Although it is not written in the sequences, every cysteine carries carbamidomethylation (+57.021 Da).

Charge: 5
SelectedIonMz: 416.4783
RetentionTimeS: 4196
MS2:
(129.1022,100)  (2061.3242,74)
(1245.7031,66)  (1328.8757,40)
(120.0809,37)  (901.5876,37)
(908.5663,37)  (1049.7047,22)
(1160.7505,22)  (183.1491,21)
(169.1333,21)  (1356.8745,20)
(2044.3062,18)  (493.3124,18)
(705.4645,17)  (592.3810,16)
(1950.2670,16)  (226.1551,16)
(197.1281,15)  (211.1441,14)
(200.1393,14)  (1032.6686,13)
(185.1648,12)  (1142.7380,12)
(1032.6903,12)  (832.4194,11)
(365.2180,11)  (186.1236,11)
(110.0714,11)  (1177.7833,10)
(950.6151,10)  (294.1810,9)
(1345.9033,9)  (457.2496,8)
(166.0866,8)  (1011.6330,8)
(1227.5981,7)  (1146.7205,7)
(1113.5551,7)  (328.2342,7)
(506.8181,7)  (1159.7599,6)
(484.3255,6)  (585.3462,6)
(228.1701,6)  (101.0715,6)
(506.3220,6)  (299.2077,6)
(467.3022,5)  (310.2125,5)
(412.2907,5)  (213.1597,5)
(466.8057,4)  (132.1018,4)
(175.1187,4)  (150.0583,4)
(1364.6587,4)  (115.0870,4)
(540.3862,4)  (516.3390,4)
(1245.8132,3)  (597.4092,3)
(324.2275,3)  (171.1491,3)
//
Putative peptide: KVLGKGKLPKQPVIVKAKF [99%]
Mods: none; Formula: C100H176N26O21; Monoisotopic mass: 2077.3503 Da; Source protein: Large ribosomal subunit protein uL15 (Rpl27a, P14115); Location: 110-128; Taxon: Mus musculus; Order not fixed by the main ion series: L3-Q11, P12-V13
What each peak is: imm(Q) at 101.0715 | imm(F) at 120.0809 | y1 at 166.0866 | b2-17 at 211.1441 | b2 at 228.1701 | y2 at 294.1810 | int LGK at 299.2077 | int PVI at 310.2125 | b3-17 at 324.2275 | int KAK at 328.2342 | y3 at 365.2180 | int IVKA at 412.2907 | y4 at 493.3124 | y9-17^2 at 506.8181 | y5 at 592.3810 | y6 at 705.4645 | y8 at 901.5876 | b10-17 at 1032.6903 | b11-18 at 1159.7599 | b11-17 at 1160.7505 | b11 at 1177.7833 | b13-17 at 1356.8745 | y18 at 1950.2670

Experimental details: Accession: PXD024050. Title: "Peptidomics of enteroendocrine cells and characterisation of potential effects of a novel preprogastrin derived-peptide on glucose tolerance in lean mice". Sample organism: Mus musculus. Enzyme field: none; sample not digested. Spectra from Q Exactive.